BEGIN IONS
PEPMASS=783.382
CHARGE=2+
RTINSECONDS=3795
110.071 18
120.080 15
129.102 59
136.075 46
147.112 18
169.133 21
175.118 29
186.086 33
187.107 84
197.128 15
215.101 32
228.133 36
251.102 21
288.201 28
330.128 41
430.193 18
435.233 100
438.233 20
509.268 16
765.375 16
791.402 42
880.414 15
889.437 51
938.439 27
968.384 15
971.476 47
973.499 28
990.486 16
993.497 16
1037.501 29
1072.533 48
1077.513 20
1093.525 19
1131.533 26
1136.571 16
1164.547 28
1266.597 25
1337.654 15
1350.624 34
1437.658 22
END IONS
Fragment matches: 136.075 imm Y | 175.118 y1 | 435.233 y3 | 889.437 y7 | 990.486 y8 | 1077.513 y9 | 1131.533 b10 | 1164.547 y10 | 1350.624 y11 | 1437.658 y12
Sequence: KSWSSTPELDPYR
Chance of being right: 99%
Competing matches: -
PTMs: none; Chemical formula: C70H104N18O23; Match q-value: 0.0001; Protein: Acyl protein synthase/acyl-CoA reductase RfbN (VC_0251, Q9KV99); Protein positions: 440-452; Order taken from the database: P7-D10, P11-Y12

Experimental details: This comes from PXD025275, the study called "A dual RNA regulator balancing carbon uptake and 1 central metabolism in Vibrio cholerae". In terms of species, the sample is from Vibrio cholerae O1 biovar El Tor str. N16961. Sample details: material: cell lysate immunoprecipitate; genotype: wild type with SPA-tagged vcdP over-expression plasmid; treatment: anti-FLAG pull-down; medium: LB; time: mid-log phase. Digestion: trypsin. Note that the data were acquired on Q Exactive Plus with HCD fragmentation.